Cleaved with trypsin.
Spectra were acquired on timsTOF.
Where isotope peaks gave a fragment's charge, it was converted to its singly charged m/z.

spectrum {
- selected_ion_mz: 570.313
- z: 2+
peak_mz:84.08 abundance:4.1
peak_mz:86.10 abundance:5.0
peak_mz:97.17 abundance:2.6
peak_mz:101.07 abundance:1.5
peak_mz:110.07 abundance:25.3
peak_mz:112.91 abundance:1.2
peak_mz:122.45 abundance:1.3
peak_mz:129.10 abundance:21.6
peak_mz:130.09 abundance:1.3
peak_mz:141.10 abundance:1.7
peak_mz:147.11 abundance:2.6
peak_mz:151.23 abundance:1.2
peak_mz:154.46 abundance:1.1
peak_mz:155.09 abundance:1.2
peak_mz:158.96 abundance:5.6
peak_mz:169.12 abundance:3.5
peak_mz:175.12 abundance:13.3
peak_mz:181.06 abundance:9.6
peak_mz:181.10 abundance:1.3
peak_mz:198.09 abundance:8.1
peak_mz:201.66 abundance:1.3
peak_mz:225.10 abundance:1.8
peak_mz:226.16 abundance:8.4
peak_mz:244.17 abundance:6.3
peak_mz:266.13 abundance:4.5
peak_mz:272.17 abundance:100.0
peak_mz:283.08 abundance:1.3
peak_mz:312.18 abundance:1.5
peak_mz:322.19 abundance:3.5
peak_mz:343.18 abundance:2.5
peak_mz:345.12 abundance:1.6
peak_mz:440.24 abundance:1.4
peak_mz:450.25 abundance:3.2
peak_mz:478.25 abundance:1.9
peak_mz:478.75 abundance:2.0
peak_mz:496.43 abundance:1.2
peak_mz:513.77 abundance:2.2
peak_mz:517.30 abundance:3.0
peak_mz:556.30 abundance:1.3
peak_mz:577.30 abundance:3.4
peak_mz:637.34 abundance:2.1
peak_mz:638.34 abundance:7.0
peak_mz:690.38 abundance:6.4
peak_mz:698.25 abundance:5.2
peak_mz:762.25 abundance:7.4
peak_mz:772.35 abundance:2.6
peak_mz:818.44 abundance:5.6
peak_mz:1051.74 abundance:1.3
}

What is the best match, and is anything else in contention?
IAHQLHQHR
Reliability: 0.99

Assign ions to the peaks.
imm. H at 110.07, y1+ at 175.12, y5+ at 690.38, y6+ at 818.44, imm. L/I at 86.10, b3+ at 322.19, y4+ at 577.30, b4+ at 450.25, y8++ at 513.77, y7++ isotope at 478.75, y7++ at 478.25, imm. Q at 101.07, y2+ at 312.18, y3+ at 440.24